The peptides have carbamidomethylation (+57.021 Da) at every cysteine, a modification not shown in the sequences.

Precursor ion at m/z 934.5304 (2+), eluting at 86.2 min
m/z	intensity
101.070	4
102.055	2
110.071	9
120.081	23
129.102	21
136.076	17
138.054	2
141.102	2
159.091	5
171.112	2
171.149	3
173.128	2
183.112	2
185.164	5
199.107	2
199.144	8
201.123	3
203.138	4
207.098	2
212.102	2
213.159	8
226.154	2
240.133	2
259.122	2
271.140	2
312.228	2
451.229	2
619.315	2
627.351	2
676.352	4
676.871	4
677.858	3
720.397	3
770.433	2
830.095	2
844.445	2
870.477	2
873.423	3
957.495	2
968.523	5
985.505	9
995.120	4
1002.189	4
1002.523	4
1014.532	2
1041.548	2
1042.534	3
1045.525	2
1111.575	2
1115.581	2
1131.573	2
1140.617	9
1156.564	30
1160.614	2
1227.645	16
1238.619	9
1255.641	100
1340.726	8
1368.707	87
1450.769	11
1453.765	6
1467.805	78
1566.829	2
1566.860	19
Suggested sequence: DPENFRLLGNVLVVVLA (90%)
Share of listed intensity explained: 74%
Bond coverage: 8 of 16
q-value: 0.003
Species: Bos taurus
Neutral mass: 1867.046 Da
Peak identities:
- 203.138: y2
- 985.505: b8
- 1042.534: b9
- 1156.564: b10
- 1255.641: b11
- 1368.707: b12
- 1467.805: b13
- 1566.860: b14
- 1238.619: b11-NH3
- 619.315: b11-H2O(2+)
- 676.352: b12-NH3(2+)
- 1450.769: b13-NH3
- 1014.532: a9
- 1227.645: a11
- 1340.726: a12
- 171.112: LG internal
- 171.149: VV-CO internal
- 185.164: VL-CO internal
- 199.144: VV internal
- 213.159: VL internal
- 271.140: GNV internal
- 312.228: VLV internal
- 102.055: immonium E
- 120.081: immonium F

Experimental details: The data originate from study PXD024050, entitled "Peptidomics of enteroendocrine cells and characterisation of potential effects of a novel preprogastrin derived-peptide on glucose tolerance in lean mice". Species: Mus musculus. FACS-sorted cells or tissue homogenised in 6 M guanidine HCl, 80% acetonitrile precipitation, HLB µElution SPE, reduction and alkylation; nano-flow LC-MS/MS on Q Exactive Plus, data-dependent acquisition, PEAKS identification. The peptides went into the measurement without being digested by a protease.